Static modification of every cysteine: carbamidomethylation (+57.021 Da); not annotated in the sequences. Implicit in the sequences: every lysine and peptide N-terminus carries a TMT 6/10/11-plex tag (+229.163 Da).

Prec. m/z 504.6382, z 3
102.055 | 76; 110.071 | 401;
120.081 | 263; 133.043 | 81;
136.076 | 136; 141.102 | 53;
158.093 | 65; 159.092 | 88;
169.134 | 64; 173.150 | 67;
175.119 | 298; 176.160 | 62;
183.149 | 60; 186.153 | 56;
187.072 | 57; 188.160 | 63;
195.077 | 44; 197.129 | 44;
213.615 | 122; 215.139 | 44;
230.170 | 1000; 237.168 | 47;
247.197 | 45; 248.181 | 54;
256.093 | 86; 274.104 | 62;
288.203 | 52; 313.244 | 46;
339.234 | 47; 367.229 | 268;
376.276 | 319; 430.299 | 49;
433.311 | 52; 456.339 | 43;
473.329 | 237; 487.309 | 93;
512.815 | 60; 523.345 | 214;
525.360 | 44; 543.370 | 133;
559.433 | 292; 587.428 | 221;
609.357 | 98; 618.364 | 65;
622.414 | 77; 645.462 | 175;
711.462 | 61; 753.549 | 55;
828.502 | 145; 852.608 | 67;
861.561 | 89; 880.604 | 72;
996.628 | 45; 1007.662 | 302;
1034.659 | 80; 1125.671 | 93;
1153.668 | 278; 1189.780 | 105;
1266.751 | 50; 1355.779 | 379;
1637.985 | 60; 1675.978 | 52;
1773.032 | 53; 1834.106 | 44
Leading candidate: LLSPACPAPK
Match confidence: fairly high
Close rivals: nothing close
Precursor mass error: -1.3 ppm | Backbone bonds with an ion: 5 of 9 | From protein: Serine/threonine-protein phosphatase 6 regulatory subunit 2 (PPP6R2, O75170) | Position in protein: 875-884 | Protein's organism: Homo sapiens | Observed mass: 1510.893 Da
Matched peaks:
133.043 Imm-C(cam)
230.170 tag ion
237.168 y2(2+)
376.276 y1
456.339 b2
473.329 y2
525.360 b3-H2O
543.370 b3
622.414 b4-H2O
711.462 b5

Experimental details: The sample analysed here came from Homo sapiens. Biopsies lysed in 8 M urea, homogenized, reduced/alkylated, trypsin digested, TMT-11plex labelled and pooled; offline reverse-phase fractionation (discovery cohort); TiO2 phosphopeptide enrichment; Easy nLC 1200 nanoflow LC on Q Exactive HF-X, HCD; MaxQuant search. Experimental condition: material: esophageal biopsy; multiplexed: Barrett's esophagus, paired adjacent normal and non-Barrett's control biopsies. Cleavage enzyme: trypsin. What were the spectra measured on? Q Exactive HF-X. Multiply charged fragments may be listed at their singly charged m/z, since the data were charge-deconvoluted.